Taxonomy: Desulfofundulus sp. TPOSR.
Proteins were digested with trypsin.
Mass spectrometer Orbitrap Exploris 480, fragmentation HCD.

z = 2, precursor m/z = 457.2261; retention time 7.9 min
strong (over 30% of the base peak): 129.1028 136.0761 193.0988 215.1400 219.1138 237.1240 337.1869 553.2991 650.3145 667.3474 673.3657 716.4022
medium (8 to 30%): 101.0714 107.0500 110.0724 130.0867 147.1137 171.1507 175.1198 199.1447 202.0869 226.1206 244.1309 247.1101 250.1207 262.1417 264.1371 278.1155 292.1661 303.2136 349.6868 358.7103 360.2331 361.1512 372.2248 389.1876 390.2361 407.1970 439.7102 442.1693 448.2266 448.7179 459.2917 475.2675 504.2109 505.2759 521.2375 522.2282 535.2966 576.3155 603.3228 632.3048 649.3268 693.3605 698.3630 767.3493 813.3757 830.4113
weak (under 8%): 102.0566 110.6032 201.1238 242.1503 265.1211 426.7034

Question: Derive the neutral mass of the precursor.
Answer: 912.438 Da, where the mass equals 2 times (m/z − 1.00728).

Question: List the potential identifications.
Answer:
1) T(-18.01)YNYKDK | fairly confident

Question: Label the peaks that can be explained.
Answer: 129.1028 y(1)-H2O; 130.0867 y(1)-NH3; 136.0761 imm(Y); 147.1137 y(1); 219.1138 a(2); 244.1309 y(2)-H2O; 247.1101 b(2); 262.1417 y(2); 361.1512 b(3); 372.2248 y(3)-H2O; 390.2361 y(3); 407.1970 y(6)-NH3++; 448.2266 prec-H2O++; 448.7179 prec-NH3++; 521.2375 int NYKD; 535.2966 y(4)-H2O; 553.2991 y(4); 649.3268 y(5)-H2O; 650.3145 y(5)-NH3; 667.3474 y(5); 767.3493 b(6); 813.3757 y(6)-NH3; 830.4113 y(6)

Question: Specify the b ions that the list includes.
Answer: b2, b3 and b6.

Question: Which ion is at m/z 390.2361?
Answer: m/z 390.2361 = y(3); the last 3 residues (KDK), charge 1+.